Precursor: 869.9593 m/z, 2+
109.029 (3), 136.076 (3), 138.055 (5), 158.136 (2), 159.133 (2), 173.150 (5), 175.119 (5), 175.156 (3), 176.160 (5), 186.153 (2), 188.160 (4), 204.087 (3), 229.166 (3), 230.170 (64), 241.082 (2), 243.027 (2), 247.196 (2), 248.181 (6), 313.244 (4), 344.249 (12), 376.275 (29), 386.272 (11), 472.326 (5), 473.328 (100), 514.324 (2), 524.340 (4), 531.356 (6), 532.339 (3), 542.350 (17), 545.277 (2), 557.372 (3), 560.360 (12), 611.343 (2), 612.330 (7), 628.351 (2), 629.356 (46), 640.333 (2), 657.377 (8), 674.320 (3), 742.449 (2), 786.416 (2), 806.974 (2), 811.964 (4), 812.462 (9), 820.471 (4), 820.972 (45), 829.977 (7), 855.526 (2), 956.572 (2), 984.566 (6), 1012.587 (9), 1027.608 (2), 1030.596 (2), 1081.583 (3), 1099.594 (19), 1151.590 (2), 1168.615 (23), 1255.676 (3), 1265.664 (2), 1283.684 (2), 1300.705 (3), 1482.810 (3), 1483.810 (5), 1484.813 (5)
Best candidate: [TMT6plex]-RAGDLLEDS[Phospho]PK[TMT6plex] (firm)
Mods: a TMT 6/10/11-plex tag on the N-terminus, phosphorylation on S9 and a TMT 6/10/11-plex tag on K11 | Formula: C66[13C]8H126N17[15N]2O26P | Calculated mass: 1737.9068 Da | Mass error: -1.6 ppm | Backbone bonds with an ion: 7 of 10 | Protein's organism: Homo sapiens | Residues the ladder does not order: A2-D4
Ion assignments:
376.275	y1 +K[TMT6plex]
473.328	y2 +P
640.333	y3 +S[Phospho]
386.272	b1 +[TMT6plex]-R
629.356	b4 +AGD
855.526	b6 +LL
984.566	b7 +E
1099.594	b8 +D
542.350	y3-H3PO4
657.377	y4-H3PO4
786.416	y5-H3PO4
1012.587	y7-H3PO4
1255.676	y10-H3PO4
611.343	b4-H2O
612.330	b4-NH3
1081.583	b8-H2O
1168.615	b9-H3PO4
1265.664	b10-H3PO4
956.572	a7
820.972	p-H3PO4²⁺
230.170	cleaved tag

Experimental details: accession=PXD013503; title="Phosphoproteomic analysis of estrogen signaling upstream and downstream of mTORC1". Material from Homo sapiens was analysed. MS instrument: Q Exactive.